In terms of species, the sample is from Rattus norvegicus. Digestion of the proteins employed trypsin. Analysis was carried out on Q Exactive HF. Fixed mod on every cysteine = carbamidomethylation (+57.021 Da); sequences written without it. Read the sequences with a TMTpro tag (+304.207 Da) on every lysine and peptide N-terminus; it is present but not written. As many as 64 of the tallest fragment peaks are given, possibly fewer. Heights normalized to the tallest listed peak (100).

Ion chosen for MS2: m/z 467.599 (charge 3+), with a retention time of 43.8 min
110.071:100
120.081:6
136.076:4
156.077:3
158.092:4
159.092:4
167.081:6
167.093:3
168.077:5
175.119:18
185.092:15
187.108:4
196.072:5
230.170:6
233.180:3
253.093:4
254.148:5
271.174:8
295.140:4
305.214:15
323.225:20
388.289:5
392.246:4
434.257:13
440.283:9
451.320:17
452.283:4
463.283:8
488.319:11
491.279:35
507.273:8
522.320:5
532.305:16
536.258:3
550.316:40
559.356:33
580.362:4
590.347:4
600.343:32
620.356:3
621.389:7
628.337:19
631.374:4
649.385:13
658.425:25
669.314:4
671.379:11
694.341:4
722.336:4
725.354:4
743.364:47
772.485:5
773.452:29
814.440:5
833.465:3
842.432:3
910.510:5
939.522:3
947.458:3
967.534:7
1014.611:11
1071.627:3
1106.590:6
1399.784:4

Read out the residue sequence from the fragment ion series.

At charge 3+, a precursor m/z of 467.599 gives a neutral mass of 1399.775 Da.

y ladder as read from the C-terminus, with water plus a proton (19.018) as the base:
y1 175.119: +156.101 = R
y? 488.319: +313.200 = an unassigned stretch
y? 559.356: +71.037 = A
y? 658.425: +99.069 = V
y? 773.452: +115.027 = D
y? 910.510: +137.058 = H
y? 967.534: +57.024 = G
Delta mass, final y ion to intact peptide (MH+): 433.25 = E with the terminal +304.21

b fragments, read from the N-terminus, starting with one proton (1.007):
b1 434.257: +433.250 = E with the terminal +304.21
b2 491.279: +57.022 = G
b3 628.337: +137.058 = H
b4 743.364: +115.027 = D
b5 842.432: +99.068 = V

So far the sequence reads EGHDVA<313.200>R, with masses in place of the unread parts.

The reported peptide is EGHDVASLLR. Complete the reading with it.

The gap of 313.200 is SLL, calculated 313.200.
Calculated mass 1399.774 Da; observed 1399.775 Da.

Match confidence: confident, 99%
Assigned peaks: 175.119 = y1 | 488.319 = y4 | 559.356 = y5 | 658.425 = y6 | 773.452 = y7 | 910.510 = y8 | 967.534 = y9 | 434.257 = b1 | 491.279 = b2 | 628.337 = b3 | 743.364 = b4 | 842.432 = b5 | 158.092 = y1-NH3 | 271.174 = y2-NH3 | 725.354 = b4-H2O | 463.283 = a2 | 600.343 = a3 | 814.440 = a5 | 253.093 = internal HD | 110.071 = immonium H | 305.214 = tag ion